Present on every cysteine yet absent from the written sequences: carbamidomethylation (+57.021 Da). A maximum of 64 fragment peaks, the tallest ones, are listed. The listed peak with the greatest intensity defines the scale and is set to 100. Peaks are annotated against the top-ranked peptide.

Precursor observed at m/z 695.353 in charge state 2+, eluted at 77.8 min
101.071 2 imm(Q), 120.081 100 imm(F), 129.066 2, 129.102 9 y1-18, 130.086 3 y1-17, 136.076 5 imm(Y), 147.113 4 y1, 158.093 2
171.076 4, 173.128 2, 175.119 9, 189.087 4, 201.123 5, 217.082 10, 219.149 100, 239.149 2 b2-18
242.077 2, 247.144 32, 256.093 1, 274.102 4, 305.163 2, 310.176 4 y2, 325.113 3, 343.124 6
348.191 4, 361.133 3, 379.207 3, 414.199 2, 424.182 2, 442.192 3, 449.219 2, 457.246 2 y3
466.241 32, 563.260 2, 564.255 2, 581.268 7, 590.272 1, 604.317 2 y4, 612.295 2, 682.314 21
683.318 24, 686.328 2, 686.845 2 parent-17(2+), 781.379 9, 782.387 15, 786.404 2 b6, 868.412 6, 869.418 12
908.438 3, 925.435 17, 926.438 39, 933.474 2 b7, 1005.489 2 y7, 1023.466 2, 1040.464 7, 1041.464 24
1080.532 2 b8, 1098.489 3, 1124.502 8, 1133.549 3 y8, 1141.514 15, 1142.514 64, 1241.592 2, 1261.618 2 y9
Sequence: KQQCLQFFYK
Confidence in the match: very strong, 99%
Could also be: none in contention
Formula: C65H96N16O16S
Theoretical neutral mass: 1388.6911 Da
Matched intensity: 22%
Bond coverage: 7 of 9
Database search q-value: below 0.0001
Protein match: Meprin A subunit alpha (Mep1a, P28825)
Precursor neutral mass: 1388.691 Da
Residues the ladder does not order: C4-Q6
Apparently also in the isolation window: FVTDGSVTDSGFR [z=2] - 175.119: y1, 247.144: b2, 348.191: b3, 379.207: y3, 466.241: y4, 581.268: y5, 682.314: y6, 925.435: y9, 1040.464: y10, 1141.514: y11

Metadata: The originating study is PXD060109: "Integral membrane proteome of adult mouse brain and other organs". The origin of the sample is Mus musculus. Experimental condition: genotype: wild type; material: kidney; extract: integral membrane fraction (carbonate-extracted); time: adult. Proteins were proteolysed with trypsin.